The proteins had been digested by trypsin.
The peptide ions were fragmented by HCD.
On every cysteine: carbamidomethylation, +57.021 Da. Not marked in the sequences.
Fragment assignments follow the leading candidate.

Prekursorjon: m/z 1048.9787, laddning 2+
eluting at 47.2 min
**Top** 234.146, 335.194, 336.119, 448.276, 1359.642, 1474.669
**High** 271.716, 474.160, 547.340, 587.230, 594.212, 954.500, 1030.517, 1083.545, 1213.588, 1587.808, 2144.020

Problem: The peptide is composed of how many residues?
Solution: Residue count: 18.

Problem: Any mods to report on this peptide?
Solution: Modifications to report: none.

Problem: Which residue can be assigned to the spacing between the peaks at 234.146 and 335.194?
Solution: The residue matching the gap of 101.048 is threonine (T), residue mass 101.048.

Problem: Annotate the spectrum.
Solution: 234.146 is y(2), 335.194 is y(3), 448.276 is y(4), 547.340 is y(5), 954.500 is y(8), 1083.545 is y(9), 1359.642 is y(11), 1474.669 is y(12), 336.119 is b(3)

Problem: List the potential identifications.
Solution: DGYSSIDFEEFMEVITSK [near certain]

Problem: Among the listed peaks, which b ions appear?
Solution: b3.